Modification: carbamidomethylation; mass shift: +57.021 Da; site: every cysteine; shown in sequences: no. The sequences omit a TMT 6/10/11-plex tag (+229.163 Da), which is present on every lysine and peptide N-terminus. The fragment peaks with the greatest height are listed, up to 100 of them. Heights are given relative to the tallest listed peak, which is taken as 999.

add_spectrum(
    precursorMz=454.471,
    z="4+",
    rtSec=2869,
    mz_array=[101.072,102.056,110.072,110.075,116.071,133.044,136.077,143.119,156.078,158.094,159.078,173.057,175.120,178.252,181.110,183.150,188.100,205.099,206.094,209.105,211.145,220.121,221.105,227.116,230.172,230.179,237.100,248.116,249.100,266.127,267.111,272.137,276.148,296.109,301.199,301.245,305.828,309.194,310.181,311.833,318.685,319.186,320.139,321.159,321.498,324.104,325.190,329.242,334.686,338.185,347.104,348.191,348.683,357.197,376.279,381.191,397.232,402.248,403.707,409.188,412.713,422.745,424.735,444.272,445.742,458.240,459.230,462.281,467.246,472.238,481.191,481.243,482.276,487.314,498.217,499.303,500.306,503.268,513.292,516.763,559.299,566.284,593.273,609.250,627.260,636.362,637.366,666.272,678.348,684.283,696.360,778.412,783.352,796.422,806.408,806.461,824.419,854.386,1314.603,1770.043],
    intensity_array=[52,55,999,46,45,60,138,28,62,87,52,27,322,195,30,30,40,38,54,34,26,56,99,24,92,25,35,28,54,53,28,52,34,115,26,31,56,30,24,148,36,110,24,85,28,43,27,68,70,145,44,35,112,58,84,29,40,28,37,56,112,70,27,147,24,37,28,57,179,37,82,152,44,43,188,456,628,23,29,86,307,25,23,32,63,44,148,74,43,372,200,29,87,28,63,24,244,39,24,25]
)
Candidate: VDN(+0.98)HQHAVGECYR, probability 99%
Modified residues: deamidation on N3
Molecular formula: C73[13C]4H116N23[15N]O25S
Bonds covered: 12 of 12
From protein: Valine--tRNA ligase (valS, B8FVG4)
Residues: 338-350
Species: Desulfitobacterium hafniense
Neutral mass: 1813.855 Da
Fragment annotation: {"175.120": "y1", "338.185": "y2", "498.217": "y3", "627.260": "y4", "684.283": "y5", "783.352": "y6", "854.386": "y7", "329.242": "b1", "444.272": "b2", "559.299": "b3", "696.360": "b4", "348.683": "b4^2+", "824.419": "b5", "412.713": "b5^2+", "481.243": "b6^2+", "516.763": "b7^2+", "158.094": "y1-NH3", "481.191": "y3-NH3", "609.250": "y4-H2O", "666.272": "y5-H2O", "678.348": "b4-H2O", "806.408": "b5-H2O", "403.707": "b5-H2O^2+", "472.238": "b6-H2O^2+", "301.245": "a1", "796.422": "a5", "181.110": "int HA-CO", "209.105": "int HA", "266.127": "int HQ", "296.109": "int CY-CO", "324.104": "int CY", "347.104": "int GEC", "101.072": "immonium Q", "102.056": "immonium E", "110.072": "immonium H", "133.044": "immonium C(cam)", "136.077": "immonium Y", "230.172": "whole tag"}

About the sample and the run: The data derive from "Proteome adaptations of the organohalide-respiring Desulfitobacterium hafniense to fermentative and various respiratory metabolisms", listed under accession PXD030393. Sample origin: Desulfitobacterium hafniense DCB-2. The sample: strain: DCB-2; material: cells; extract: OFF-Gel peptide fraction; fraction: 04. For digestion, trypsin was used. Measured on Orbitrap Fusion Lumos (HCD).